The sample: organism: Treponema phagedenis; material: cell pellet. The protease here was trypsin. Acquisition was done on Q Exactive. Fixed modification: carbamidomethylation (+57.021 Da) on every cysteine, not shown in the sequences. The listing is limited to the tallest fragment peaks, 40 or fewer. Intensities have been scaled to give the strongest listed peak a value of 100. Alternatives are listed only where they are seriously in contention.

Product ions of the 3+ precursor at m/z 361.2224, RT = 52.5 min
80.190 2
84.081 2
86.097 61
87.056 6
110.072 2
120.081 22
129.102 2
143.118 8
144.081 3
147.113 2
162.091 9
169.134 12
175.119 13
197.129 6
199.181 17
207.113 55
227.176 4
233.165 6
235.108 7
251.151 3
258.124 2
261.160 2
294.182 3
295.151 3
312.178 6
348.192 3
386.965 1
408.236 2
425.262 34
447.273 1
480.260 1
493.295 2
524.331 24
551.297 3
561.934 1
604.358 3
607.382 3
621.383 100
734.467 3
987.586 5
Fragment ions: 175.119 y_1 +R, 312.178 y_2 +H, 425.262 y_3 +L, 524.331 y_4 +V, 621.383 y_5 +P, 734.467 y_6 +L, 235.108 b_2 +SF, 348.192 b_3 +I, 295.151 y_2-NH3, 408.236 y_3-NH3, 604.358 y_5-NH3, 207.113 a_2, 169.134 int. PV-CO, 197.129 int. PV, 199.181 int. IL-CO, 227.176 int. IL, 233.165 int. FI-CO, 251.151 int. LH, 261.160 int. FI, 447.273 int. PVLH, 86.097 imm L/I, 110.072 imm H, 120.081 imm F
Sequence: SFILPVLHR 0.99
PTMs: none; Mass error: +0.9 ppm; Share of listed intensity explained: 88%; Backbone bonds with an ion: 7 of 8; Protein match: DNA 3'-5' helicase (FUT82_10320, A0A0B7GW50); Location: 144-152; Order not shown by the fragments: S1-F2